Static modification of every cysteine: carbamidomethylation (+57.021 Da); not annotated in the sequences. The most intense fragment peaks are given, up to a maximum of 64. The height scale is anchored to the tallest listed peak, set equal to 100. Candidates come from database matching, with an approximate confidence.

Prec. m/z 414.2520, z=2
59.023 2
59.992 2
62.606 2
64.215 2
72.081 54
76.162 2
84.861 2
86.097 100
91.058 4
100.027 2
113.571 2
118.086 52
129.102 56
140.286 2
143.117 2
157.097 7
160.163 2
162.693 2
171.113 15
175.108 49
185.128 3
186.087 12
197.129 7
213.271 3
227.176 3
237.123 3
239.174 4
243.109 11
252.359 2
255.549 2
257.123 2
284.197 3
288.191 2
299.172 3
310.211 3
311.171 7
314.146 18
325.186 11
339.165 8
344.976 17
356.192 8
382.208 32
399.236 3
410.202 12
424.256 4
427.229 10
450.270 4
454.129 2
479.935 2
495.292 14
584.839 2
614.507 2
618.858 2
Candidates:
#1 LGANAILGV	high
Error: -2.2 ppm | Bonds covered: 6 of 8 | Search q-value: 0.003 | Observed mass: 826.489 Da | Termini: one end was not made by the enzyme | Order taken from the database: L1-G2, A3-N4
Peak annotations:
59.023 2 unassigned
59.992 2 unassigned
62.606 2 unassigned
64.215 2 unassigned
72.081 54 immonium V
76.162 2 unassigned
84.861 2 unassigned
86.097 100 immonium L/I
91.058 4 unassigned
100.027 2 unassigned
113.571 2 unassigned
118.086 52 y1
129.102 56 unassigned
140.286 2 unassigned
143.117 2 a2
157.097 7 y2-H2O
160.163 2 unassigned
162.693 2 unassigned
171.113 15 b2
175.108 49 y2
185.128 3 internal AI
186.087 12 internal AN
197.129 7 unassigned
213.271 3 unassigned
227.176 3 internal IL
237.123 3 unassigned
239.174 4 unassigned
243.109 11 internal GAN
252.359 2 unassigned
255.549 2 unassigned
257.123 2 internal ANA
284.197 3 internal ILG
288.191 2 y3
299.172 3 internal NAI
310.211 3 unassigned
311.171 7 unassigned
314.146 18 internal GANA
325.186 11 unassigned
339.165 8 b4-NH3
344.976 17 unassigned
356.192 8 b4
382.208 32 unassigned
399.236 3 a5
410.202 12 b5-NH3
424.256 4 unassigned
427.229 10 b5
450.270 4 unassigned
454.129 2 unassigned
479.935 2 unassigned
495.292 14 unassigned
584.839 2 unassigned
614.507 2 unassigned
618.858 2 unassigned

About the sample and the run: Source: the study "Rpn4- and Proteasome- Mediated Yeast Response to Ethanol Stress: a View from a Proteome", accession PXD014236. The sample is from Saccharomyces cerevisiae. Baker's yeast strains (wild type, RPN4 deletion, and reduced-proteasome PRE1 promoter mutant) were exposed briefly to ethanol. The proteomes were compared to see how the ubiquitin-proteasome system and Rpn4 shape the ethanol stress response. Sample details: medium: YPD. Protease: trypsin. Acquisition was done on Q Exactive HF.